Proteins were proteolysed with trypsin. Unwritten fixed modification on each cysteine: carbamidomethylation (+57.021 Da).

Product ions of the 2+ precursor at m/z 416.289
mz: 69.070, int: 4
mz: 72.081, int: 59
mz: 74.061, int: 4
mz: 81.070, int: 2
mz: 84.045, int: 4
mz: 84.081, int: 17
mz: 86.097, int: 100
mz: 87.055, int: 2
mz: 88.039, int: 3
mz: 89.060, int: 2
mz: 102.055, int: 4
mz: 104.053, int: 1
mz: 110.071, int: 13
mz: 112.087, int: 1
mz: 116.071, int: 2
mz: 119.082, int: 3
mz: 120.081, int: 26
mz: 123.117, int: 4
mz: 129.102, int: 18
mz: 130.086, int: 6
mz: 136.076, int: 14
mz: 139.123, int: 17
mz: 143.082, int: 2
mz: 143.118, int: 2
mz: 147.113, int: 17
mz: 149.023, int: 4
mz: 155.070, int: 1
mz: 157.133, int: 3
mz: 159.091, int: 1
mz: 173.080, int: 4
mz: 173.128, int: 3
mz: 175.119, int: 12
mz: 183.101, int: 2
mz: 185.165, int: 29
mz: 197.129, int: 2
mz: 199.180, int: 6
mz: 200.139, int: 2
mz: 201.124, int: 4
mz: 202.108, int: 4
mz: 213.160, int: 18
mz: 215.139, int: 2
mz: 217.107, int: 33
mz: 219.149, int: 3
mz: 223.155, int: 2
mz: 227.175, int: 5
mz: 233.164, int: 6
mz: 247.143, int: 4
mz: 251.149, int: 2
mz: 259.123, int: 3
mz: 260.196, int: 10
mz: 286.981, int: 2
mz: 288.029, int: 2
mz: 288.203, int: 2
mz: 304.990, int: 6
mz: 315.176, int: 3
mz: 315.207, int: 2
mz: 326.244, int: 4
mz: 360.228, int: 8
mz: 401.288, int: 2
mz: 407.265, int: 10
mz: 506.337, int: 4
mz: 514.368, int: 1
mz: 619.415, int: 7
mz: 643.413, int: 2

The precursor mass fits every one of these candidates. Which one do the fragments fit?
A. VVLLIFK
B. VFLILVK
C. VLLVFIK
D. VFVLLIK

C: VLLVFIK.

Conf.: 0.99
Fragment annotation: {"imm. V": 72.081, "imm. K-NH3": 84.081, "imm. L/I": 86.097, "imm. F": 120.081, "y1-H2O": 129.102, "y1-NH3": 130.086, "y1": 147.113, "a2": 185.165, "int. LL-CO": 199.180, "b2": 213.160, "int. VF-CO": 219.149, "int. LL": 227.175, "int. VF": 247.143, "y2": 260.196, "b3": 326.244, "int. LVF": 360.228, "y3": 407.265, "y4": 506.337, "y5": 619.415}